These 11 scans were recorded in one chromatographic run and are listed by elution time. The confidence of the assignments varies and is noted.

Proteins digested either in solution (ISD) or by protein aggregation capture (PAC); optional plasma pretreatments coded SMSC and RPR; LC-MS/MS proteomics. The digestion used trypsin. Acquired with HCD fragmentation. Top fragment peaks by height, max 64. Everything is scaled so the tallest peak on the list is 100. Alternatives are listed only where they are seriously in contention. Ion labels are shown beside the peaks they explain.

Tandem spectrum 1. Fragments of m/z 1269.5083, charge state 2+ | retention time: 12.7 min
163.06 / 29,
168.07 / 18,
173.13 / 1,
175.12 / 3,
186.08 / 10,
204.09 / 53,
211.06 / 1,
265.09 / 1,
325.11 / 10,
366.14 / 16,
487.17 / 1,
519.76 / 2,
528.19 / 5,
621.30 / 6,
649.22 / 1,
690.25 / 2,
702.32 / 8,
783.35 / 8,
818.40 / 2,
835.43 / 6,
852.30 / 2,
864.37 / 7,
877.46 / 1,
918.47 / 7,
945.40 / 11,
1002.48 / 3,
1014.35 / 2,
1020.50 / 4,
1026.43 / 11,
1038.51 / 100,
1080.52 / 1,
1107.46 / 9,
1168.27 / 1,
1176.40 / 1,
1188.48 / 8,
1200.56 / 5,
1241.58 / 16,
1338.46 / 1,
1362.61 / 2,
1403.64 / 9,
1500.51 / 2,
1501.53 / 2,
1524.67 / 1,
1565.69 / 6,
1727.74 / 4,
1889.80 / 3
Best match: unassigned

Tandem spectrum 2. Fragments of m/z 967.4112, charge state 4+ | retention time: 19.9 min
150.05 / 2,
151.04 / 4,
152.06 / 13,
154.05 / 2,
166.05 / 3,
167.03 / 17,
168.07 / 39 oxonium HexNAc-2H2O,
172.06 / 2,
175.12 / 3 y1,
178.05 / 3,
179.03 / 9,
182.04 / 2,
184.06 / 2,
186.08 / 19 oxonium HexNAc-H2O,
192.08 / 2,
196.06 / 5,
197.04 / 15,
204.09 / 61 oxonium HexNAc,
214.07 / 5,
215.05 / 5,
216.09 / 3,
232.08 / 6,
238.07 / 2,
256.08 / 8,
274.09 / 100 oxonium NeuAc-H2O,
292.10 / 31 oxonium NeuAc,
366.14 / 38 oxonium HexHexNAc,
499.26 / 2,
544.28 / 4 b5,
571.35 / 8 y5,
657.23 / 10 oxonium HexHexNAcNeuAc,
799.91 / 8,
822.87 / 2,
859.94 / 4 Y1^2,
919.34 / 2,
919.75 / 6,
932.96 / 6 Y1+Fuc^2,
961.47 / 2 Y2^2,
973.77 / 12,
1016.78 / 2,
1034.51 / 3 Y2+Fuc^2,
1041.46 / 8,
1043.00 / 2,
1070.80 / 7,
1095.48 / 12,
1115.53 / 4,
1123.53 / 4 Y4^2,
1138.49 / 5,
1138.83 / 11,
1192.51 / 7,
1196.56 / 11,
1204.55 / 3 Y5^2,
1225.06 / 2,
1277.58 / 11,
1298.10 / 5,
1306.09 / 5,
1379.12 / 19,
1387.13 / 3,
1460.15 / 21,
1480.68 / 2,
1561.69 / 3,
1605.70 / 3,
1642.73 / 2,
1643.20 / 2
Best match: RGSKDN[Glycan:HexNAc4Hex5Fuc1NeuAc2]ATDSVPLR
ID confidence: 0.90
Other candidates: nothing close
PTMs: an N-glycan of composition HexNAc4Hex5Fuc1NeuAc2 on N6
Calculated mass: 3865.6105 Da

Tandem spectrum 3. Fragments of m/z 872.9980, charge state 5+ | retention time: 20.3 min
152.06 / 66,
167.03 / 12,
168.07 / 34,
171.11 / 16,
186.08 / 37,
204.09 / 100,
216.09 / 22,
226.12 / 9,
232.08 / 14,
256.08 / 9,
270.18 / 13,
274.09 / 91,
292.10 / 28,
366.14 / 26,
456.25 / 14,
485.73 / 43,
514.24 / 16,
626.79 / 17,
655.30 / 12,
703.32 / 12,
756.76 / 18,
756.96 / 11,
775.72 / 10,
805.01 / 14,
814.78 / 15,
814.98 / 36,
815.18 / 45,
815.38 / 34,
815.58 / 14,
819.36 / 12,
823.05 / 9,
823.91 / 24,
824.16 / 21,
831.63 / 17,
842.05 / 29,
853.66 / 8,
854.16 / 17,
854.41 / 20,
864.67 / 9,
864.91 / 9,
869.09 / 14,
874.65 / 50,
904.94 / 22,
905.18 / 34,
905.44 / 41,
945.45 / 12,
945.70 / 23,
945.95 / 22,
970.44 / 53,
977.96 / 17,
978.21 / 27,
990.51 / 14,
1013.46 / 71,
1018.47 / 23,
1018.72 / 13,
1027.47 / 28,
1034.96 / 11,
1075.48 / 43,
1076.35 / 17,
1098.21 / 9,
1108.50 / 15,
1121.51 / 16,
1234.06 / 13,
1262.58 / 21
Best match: none found

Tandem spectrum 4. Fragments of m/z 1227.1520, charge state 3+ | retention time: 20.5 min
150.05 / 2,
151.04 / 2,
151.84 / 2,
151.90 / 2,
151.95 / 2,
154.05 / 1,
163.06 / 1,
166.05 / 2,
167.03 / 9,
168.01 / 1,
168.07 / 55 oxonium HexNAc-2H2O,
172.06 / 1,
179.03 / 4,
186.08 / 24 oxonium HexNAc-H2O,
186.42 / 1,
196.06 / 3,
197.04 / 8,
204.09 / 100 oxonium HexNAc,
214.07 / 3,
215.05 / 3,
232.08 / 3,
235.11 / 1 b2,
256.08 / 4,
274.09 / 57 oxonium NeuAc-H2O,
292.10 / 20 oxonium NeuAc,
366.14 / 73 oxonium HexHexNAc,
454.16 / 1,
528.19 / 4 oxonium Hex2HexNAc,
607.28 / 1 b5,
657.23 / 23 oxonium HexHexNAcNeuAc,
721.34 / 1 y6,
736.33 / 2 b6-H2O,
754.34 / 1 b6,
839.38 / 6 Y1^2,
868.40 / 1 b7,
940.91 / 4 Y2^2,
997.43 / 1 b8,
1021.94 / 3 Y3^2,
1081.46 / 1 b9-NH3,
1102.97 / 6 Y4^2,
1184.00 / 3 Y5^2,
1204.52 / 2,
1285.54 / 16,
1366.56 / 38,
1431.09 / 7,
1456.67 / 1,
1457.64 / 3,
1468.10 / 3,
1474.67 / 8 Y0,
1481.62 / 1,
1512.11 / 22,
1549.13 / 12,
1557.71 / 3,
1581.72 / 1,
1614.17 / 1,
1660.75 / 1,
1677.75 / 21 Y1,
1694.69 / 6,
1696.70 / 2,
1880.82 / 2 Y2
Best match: YAEDKFN[Glycan:HexNAc4Hex5NeuAc2]ETTEK
ID confidence: 0.90
Other candidates: nothing close
PTMs: an N-glycan of composition HexNAc4Hex5NeuAc2 on N7
Calculated mass: 3678.4348 Da

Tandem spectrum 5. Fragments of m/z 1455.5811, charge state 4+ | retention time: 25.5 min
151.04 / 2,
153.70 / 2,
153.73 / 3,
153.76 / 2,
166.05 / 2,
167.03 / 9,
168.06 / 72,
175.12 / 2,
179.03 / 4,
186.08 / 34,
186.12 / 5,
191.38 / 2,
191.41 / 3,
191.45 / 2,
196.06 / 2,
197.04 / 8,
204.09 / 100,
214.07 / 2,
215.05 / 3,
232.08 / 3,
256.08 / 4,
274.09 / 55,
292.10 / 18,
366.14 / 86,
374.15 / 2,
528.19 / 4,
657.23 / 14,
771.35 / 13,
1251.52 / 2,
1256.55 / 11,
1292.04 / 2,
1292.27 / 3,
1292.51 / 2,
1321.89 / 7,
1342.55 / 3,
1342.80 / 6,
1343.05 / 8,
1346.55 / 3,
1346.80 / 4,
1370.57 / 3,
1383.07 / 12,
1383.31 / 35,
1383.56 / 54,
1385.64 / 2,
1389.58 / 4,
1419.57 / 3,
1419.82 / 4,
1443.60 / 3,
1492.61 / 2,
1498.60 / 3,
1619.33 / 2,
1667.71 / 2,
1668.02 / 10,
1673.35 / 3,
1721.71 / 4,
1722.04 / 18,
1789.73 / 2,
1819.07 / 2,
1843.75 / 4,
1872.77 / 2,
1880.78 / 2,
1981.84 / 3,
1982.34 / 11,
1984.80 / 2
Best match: not identified

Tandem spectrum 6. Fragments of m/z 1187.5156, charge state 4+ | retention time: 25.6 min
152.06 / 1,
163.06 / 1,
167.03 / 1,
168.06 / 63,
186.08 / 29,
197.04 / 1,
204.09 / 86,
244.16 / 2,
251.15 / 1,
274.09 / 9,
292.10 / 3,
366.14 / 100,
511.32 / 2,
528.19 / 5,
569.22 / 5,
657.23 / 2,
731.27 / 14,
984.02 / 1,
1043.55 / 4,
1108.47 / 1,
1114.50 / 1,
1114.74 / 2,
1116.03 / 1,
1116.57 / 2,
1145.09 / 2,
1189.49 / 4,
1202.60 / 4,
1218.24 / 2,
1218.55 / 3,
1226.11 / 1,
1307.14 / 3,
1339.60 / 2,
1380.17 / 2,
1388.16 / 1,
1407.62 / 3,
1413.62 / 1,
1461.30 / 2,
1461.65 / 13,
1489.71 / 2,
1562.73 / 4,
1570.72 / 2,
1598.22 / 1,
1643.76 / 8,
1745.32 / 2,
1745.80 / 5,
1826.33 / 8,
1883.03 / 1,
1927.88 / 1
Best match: no peptide assigned

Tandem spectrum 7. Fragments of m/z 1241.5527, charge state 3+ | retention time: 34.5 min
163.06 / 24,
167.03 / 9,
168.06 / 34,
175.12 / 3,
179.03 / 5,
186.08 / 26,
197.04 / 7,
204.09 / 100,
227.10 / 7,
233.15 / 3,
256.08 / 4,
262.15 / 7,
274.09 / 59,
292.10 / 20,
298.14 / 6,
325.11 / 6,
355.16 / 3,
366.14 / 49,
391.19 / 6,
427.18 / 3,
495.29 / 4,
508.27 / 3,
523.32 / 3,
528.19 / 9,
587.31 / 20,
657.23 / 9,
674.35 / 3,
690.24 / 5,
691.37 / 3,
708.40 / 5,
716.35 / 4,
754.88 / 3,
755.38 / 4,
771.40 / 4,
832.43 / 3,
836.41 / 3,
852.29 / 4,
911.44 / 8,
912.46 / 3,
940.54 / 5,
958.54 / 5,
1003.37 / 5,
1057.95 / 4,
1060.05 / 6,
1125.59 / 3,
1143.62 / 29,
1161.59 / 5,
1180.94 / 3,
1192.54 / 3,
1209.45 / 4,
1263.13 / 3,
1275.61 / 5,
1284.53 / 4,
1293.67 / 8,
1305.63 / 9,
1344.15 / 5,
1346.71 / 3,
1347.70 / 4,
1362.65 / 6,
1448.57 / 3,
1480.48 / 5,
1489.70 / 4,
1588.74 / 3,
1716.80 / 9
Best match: unidentified

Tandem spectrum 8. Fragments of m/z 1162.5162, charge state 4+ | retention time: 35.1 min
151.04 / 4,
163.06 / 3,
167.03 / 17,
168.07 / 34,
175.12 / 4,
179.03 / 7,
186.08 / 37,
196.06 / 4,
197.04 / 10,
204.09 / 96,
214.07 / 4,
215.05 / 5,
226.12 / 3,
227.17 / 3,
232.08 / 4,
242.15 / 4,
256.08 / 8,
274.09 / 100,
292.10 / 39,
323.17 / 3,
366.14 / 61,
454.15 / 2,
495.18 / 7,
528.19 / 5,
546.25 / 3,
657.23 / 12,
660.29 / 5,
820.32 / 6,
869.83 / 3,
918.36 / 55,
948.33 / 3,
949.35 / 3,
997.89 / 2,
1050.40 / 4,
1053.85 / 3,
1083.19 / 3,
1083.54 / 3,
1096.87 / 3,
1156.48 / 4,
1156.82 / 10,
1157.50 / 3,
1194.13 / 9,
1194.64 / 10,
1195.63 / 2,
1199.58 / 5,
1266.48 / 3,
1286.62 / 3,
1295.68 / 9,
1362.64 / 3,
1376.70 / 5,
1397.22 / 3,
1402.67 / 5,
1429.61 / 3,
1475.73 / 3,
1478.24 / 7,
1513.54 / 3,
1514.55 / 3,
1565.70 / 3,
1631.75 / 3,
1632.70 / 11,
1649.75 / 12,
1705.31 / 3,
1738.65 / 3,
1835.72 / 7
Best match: unidentified

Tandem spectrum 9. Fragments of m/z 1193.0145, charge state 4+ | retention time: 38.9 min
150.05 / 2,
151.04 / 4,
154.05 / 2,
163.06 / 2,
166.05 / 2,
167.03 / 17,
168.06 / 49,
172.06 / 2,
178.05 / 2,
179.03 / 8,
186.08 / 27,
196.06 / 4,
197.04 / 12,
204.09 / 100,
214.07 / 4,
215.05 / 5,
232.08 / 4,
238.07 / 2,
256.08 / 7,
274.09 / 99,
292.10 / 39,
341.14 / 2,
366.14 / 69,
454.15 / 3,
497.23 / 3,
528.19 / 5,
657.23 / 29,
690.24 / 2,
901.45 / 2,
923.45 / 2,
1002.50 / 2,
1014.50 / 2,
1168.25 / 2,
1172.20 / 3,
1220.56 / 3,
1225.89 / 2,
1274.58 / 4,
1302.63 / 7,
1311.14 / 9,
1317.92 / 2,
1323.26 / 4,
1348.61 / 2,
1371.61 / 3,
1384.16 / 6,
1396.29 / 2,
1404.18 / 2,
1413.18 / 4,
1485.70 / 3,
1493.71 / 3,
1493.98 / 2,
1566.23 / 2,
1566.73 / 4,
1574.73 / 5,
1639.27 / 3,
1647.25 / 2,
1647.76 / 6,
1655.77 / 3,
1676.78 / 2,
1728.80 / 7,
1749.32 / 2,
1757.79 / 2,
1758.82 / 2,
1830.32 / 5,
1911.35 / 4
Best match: none found

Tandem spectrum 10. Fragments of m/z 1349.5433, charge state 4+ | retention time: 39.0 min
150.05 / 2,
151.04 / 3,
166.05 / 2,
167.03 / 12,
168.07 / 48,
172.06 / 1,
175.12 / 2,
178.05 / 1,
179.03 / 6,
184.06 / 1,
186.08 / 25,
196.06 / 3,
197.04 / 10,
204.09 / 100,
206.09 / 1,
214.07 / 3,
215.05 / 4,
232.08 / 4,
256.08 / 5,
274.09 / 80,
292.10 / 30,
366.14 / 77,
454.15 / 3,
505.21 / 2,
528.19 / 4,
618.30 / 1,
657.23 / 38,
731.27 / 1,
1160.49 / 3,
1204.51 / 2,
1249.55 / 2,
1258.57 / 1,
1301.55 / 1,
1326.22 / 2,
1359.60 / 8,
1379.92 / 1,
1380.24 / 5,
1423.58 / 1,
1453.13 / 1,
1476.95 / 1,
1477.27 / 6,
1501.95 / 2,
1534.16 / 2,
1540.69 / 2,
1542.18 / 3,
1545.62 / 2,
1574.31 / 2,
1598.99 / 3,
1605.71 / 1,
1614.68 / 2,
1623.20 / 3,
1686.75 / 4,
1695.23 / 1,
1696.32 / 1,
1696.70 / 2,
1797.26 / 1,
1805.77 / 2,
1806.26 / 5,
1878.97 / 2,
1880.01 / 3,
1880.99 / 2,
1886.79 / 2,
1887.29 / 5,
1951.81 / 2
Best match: none found

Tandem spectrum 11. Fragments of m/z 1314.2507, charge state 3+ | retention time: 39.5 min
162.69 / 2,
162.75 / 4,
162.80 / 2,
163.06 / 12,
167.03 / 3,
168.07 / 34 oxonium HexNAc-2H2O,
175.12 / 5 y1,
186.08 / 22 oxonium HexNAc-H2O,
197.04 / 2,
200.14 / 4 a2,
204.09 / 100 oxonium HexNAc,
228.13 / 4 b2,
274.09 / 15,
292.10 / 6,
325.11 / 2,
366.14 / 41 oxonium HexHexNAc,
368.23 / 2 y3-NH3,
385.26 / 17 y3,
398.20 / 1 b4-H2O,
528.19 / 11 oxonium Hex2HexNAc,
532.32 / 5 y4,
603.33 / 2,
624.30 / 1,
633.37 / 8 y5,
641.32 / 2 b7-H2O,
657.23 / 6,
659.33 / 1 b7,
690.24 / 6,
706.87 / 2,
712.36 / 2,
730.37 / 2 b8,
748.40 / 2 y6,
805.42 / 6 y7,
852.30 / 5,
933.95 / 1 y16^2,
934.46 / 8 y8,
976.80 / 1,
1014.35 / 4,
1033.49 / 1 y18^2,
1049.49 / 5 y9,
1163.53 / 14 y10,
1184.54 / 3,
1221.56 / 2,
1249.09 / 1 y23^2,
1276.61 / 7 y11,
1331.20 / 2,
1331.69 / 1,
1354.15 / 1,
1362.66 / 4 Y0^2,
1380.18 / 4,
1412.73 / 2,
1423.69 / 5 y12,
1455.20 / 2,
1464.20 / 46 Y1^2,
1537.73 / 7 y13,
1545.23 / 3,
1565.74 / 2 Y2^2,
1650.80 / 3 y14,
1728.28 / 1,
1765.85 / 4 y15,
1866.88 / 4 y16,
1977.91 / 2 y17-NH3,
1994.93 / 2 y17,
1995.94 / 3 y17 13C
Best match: NISTATAAQTDLNFINDEGDTFPLR, glycosylated (about 1216 Da of glycan, composition uncertain)
ID confidence: 0.90
Other candidates: nothing close